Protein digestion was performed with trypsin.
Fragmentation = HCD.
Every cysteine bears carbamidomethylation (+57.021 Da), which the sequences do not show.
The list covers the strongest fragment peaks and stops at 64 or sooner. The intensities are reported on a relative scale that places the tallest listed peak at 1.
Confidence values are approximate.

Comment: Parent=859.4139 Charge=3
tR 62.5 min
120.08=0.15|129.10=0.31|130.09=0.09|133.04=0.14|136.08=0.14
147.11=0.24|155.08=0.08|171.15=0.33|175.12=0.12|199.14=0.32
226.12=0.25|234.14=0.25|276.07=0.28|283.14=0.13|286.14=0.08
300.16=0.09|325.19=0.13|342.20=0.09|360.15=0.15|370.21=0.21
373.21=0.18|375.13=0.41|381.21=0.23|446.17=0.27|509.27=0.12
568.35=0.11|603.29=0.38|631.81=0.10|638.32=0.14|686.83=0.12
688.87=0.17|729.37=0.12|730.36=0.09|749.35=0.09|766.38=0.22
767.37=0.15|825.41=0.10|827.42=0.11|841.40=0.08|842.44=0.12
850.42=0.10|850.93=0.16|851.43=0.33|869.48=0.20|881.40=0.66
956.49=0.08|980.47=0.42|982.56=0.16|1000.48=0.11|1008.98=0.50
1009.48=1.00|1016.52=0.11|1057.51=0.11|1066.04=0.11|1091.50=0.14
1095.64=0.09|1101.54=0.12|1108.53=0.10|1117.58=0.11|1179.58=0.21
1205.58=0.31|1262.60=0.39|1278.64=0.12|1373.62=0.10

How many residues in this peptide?
It has 23 residues.

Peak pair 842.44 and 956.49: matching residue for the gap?
Measured gap 114.05 versus residue mass 114.04: a match to asparagine (N).

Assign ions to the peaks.
147.11 is y1 +K, 234.14 is y2 +S, 381.21 is y3 +F, 509.27 is y4 +Q, 638.32 is y5 +E, 766.38 is y6 +Q, 881.40 is y7 +D, 980.47 is y8 +V, 1108.53 is y9 +Q, 1205.58 is y10 +P, 603.29 is y10++, 1262.60 is y11 +G, 631.81 is y11++, 199.14 is b2 +VV, 370.21 is b4 +GN, 842.44 is b8, 956.49 is b9 +N, 129.10 is y1-H2O, 130.09 is y1-NH3, 749.35 is y6-NH3, 1091.50 is y9-NH3, 686.83 is y12-H2O++, 825.41 is b8-NH3, 171.15 is a2, 155.08 is GP internal, 226.12 is PQ internal, 283.14 is QGP internal, 325.19 is PQV internal, 120.08 is F immonium

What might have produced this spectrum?
VVGNPFDLNTEQGPQVDQEQFSK - 0.99

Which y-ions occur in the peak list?
y1, y2, y3, y4, y5, y6, y7, y8, y9, y10 and y11.

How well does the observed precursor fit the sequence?
Using the theoretical m/z of 859.4136, one obtains an error of +0.3 ppm.

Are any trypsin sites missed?
Zero.

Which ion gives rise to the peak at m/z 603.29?
The peak at m/z 603.29 is the ion y10++, which here means the last 10 residues (PQVDQEQFSK), charge 2+.